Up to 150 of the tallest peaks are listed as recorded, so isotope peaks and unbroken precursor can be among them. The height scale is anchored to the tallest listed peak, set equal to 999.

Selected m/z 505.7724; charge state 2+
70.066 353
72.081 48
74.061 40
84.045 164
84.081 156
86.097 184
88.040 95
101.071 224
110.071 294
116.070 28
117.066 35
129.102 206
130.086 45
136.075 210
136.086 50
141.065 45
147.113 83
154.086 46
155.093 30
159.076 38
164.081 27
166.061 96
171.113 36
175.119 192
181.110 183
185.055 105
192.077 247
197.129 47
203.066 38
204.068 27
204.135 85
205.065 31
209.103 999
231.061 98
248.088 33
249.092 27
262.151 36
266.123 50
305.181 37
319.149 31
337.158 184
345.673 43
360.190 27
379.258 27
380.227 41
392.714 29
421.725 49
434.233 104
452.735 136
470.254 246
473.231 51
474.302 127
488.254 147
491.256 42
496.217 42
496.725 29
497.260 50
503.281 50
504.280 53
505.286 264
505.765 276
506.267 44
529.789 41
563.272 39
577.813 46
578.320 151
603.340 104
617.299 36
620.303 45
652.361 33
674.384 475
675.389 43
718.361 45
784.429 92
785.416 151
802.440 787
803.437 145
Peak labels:
ion	m/z
y1	175.119
y2	262.151
y4	474.302
y5	603.340
y6	674.384
y7	802.440
y8++	470.254
b2	209.103
b3	337.158
y7-H2O	784.429
y7-NH3	785.416
y7-H2O++	392.714
b3-H2O	319.149
a2	181.110
precursor-NH3++	497.260
internal HQ	266.123
V immonium	72.081
E-H2O immonium	84.045
L/I immonium	86.097
Q immonium	101.071
H immonium	110.071
y6 M+1	675.389
y7 M+1	803.437
First choice: AHQAELVSR, probability 0.99
Modifications: none
Explained intensity: 53%
Cleavages seen: 7 of 8
Protein match: Glyoxalase-like domain-containing protein (RAM_11875, A0A9R0NUG1)
Residues: 77-85
Organism: Amycolatopsis mediterranei
Observed mass: 1009.530 Da

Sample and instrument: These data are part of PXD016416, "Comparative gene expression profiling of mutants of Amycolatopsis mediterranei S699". Species of origin: Amycolatopsis mediterranei S699. Experimental condition: material: cells. The proteins had been digested by trypsin. Instrument: Q Exactive.